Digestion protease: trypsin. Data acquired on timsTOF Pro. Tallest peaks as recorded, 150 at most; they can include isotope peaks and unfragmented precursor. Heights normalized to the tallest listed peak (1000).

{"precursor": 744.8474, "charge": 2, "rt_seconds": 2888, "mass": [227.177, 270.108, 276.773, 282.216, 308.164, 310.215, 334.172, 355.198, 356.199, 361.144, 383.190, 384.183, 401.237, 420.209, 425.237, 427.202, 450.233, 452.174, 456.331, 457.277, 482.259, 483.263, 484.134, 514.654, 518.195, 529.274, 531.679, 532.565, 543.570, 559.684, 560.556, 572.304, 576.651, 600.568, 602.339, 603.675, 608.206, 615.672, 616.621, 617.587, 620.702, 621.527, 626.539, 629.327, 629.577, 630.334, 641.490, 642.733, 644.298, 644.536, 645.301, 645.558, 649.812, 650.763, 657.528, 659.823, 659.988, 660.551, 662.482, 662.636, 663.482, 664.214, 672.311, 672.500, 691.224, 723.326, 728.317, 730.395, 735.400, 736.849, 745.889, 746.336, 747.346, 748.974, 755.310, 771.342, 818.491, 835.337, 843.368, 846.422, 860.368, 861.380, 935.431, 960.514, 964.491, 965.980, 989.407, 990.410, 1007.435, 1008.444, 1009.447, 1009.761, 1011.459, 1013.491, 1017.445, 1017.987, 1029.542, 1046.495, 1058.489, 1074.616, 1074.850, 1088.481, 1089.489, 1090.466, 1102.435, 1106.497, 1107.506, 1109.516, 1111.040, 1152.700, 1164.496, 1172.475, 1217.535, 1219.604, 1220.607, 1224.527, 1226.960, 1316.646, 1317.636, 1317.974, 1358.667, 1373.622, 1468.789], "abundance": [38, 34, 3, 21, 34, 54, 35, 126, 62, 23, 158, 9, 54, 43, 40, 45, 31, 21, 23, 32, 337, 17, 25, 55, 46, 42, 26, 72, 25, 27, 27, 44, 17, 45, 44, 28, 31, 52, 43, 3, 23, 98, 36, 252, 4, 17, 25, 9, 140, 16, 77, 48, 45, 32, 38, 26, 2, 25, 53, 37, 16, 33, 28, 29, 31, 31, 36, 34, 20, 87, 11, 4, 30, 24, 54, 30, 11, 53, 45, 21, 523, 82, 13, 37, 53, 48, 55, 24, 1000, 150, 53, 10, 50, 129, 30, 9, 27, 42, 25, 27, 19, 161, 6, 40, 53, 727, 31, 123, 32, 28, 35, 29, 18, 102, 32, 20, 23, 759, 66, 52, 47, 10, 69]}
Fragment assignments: 529.274 (y4+), 644.298 (y5+ +D), 860.368 (y7+ +DT), 1007.435 (y8+ +F), 1106.497 (y9+ +V), 1219.604 (y10+ +I), 1316.646 (y11+ +P), 270.108 (b3+ +GDP), 383.190 (b4+ +I), 482.259 (b5+ +V), 629.327 (b6+ +F), 1217.535 (b11+), 728.317 (y6-NH3+), 1088.481 (y9-H2O+), 649.812 (y11-H2O++), 355.198 (a4+), 425.237 (int. DPIV), 457.277 (int. PIVF), 572.304 (int. PIVFD), 356.199 (a4+ M+1), 483.263 (b5+ M+1), 630.334 (b6+ M+1), 645.301 (y5+ M+1), 1008.444 (y8+ M+1), 1009.447 (y8+ M+2), 1089.489 (y9-H2O+ M+1), 1107.506 (y9+ M+1), 1220.607 (y10+ M+1)
Assignment: GDPIVFDTDEQPR [0.99]
Mods: none; Calculated mass: 1487.6892 Da; Error: -6.0 ppm; Intensity explained: 60%; Bond coverage: 8 of 12; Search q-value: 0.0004; Order not shown by the fragments: G1-D2, D7-T8, E10-Q11, P12-R13